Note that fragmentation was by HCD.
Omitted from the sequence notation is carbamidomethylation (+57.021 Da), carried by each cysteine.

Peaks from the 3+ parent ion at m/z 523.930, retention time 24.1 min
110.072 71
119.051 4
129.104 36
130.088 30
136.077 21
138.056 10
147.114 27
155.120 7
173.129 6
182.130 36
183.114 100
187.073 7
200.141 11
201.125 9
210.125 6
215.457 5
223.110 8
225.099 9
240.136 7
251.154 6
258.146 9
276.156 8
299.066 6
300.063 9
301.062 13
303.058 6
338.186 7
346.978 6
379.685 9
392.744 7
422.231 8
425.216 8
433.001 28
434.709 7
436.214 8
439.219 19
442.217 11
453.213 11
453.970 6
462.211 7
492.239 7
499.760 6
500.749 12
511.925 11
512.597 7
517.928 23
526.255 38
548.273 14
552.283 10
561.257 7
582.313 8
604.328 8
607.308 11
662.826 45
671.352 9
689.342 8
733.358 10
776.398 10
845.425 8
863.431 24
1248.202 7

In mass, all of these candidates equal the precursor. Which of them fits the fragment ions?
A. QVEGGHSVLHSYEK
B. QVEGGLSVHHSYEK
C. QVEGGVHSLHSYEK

Candidate C. Matches (b and y ions) = 6 for A, 5 for B and 8 for C.

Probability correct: 99%
Peak identities:
110.072  immonium H
129.104  y1-H2O
130.088  y1-NH3
136.077  immonium Y
147.114  y1
173.129  int(SL-CO)
183.114  int(SL-H2O)
187.073  int(EG)
200.141  a2
201.125  int(SL)
210.125  b2-H2O
225.099  int(HS)
251.154  int(LH)
258.146  y2-H2O
276.156  y2
338.186  int(HSL)
425.216  int(SLHS)
439.219  y3
453.213  b5-H2O
492.239  y8-NH3++
500.749  y8++
517.928  prec-H2O+++
526.255  y4
552.283  b6-H2O
607.308  y11++
662.826  y12-H2O++
689.342  b7-H2O
776.398  y6
845.425  y7-H2O
863.431  y7